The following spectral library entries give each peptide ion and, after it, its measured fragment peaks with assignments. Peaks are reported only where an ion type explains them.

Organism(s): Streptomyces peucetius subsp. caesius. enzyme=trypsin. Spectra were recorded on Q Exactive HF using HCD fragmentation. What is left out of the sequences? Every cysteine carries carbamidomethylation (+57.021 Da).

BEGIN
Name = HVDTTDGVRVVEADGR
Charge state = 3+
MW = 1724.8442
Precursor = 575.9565
mass|Relative intensity|assignment
158.092|12|y1-NH3
175.119|37|y1
209.140|67|a2
215.114|7|y2-NH3
232.141|100|y2
237.134|39|b2
418.204|6|y4
529.294|36|y10(2+)
687.851|17|y13(2+)
745.369|37|y14(2+)
794.900|21|y15(2+)
1357.663|8|y13-NH3
END
Est. probability: 99%

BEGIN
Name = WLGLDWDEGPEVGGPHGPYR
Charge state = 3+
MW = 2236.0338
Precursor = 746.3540
mass|Relative intensity|assignment
155.082|11|int. GP
159.092|89|imm. W
171.113|8|int. LG
175.119|28|y1
227.103|17|int. PE
238.119|6|y4-NH3(2+)
245.077|11|int. DE
272.176|100|a2
284.124|10|int. EGP
286.138|12|int. GLD
300.172|29|b2
302.114|19|int. DW
326.174|7|int. PEV
357.192|34|b3
417.139|10|int. DWD
420.712|13|y8(2+)
435.230|17|y3
492.257|46|y4
583.293|24|y11(2+)
611.801|26|y12(2+)
667.317|14|y13-H2O(2+)
676.319|12|y13(2+)
726.372|26|y6
733.838|13|y14(2+)
783.392|22|y7
826.872|11|y15(2+)
840.412|97|y8
939.477|29|y9
969.440|12|y18(2+)
1068.524|6|y10
1165.573|33|y11
1222.597|35|y12
1351.638|12|y13
1352.641|13|y13+i
1466.653|16|y14
END
Est. probability: 99%

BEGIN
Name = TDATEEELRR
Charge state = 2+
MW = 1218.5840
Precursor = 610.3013
mass|Relative intensity|assignment
86.097|6|imm. L/I
112.087|16|imm. R-NH3
175.119|52|y1
189.086|11|a2
217.082|47|b2
288.118|16|b3
351.699|7|y5(2+)
371.155|8|b4-H2O
416.220|6|y6(2+)
427.277|7|y3-NH3
444.303|6|y3
466.743|6|y7(2+)
493.255|8|y8-H2O(2+)
500.196|6|b5-H2O
502.263|100|y8(2+)
556.320|5|y4-NH3
559.776|6|y9(2+)
601.290|16|p-H2O(2+)
685.360|17|y5-NH3
915.451|12|y7-NH3
986.483|10|y8-NH3
1045.484|7|b9
END
Est. probability: 99%